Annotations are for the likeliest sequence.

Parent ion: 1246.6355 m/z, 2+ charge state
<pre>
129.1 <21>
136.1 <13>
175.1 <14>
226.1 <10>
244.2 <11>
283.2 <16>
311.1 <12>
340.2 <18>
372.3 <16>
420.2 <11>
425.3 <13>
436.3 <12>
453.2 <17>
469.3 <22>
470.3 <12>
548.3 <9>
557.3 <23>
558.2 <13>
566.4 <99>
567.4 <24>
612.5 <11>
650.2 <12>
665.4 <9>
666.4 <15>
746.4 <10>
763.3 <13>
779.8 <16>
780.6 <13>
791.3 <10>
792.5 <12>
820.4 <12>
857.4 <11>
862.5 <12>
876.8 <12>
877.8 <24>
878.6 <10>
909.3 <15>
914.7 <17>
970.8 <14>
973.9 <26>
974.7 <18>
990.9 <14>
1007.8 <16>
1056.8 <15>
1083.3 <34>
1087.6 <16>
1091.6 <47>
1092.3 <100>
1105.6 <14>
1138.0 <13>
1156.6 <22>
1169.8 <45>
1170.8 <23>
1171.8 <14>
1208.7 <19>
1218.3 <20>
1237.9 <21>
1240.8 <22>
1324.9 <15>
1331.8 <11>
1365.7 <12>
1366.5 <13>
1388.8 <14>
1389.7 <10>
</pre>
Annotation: 372.3 y3, 469.3 y4, 566.4 y5, 665.4 y6, 1331.8 y11, 666.4 y11^2+, 1388.8 y12, 1007.8 y18^2+, 1091.6 y20^2+, 311.1 b2, 650.2 b6, 763.3 b7, 862.5 b8, 129.1 y1-H2O, 746.4 b7-NH3, 1087.6 b10-NH3, 283.2 a2, 1237.9 precursor-H2O^2+, 567.4 y5 M+1, 1389.7 y12 M+1
First choice: YFPAGNIVNQGFFEENVPPPKK [98%]
Mods: none | Formula: C118H170N28O32 | Theoretical neutral mass: 2491.2536 Da | Explained intensity: 34% | Bond coverage: 11 of 21 | Observed mass: 2491.256 Da

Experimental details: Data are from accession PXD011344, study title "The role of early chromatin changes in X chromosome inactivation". Sample origin: Mus musculus. Sample details: strain: TX1072 female embryonic stem cell line or derived clone; material: embryonic stem cell nuclear extract; extract: anti-FLAG immunoprecipitation, on-bead digest. Enzymatic digestion was performed using trypsin. Instrument = Orbitrap Fusion; fragmentation = HCD. Expect fragment mass errors of up to 0.5 m/z.